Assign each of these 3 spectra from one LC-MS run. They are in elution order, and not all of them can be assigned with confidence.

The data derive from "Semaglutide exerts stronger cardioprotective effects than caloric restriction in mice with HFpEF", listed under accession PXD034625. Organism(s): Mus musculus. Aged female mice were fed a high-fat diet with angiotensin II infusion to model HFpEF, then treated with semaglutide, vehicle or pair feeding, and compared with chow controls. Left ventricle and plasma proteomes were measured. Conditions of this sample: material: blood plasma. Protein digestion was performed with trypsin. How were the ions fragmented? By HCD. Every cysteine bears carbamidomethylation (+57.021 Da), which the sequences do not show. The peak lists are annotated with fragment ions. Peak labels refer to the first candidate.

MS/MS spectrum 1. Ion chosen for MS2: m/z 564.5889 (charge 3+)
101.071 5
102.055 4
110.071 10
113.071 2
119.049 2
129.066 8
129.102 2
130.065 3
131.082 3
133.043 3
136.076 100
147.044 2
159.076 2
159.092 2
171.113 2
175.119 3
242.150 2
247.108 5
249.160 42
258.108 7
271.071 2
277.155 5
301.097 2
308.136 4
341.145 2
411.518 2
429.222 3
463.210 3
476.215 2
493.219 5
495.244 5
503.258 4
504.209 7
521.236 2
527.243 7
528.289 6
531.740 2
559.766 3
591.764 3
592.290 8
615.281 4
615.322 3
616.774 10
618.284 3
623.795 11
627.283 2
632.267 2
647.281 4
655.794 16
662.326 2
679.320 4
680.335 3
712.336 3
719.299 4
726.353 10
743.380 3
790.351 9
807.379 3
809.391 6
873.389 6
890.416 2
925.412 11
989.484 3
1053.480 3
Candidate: none found

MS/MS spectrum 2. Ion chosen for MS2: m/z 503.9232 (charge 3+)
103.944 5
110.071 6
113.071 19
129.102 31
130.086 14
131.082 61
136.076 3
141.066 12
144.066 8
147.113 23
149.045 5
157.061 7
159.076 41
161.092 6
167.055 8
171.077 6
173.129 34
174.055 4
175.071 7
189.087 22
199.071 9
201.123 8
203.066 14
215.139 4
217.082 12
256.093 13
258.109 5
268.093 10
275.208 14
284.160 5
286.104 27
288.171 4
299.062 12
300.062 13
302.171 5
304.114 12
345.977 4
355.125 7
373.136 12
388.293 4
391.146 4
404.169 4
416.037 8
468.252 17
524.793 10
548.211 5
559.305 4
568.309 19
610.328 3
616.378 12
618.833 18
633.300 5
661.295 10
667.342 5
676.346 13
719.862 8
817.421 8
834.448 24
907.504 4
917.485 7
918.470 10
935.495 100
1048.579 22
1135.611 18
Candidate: unknown

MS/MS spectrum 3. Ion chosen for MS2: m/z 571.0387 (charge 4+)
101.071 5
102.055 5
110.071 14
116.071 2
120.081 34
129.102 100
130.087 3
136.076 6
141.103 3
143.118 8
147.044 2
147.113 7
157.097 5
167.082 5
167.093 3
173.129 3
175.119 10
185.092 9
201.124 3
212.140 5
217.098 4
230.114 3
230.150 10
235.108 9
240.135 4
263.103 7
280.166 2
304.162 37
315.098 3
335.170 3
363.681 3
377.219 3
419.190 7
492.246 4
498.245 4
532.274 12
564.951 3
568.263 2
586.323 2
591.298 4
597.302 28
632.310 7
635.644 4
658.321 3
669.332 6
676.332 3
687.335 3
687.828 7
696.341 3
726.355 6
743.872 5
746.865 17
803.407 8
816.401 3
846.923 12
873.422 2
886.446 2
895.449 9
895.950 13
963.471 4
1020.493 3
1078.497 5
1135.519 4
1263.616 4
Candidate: unassigned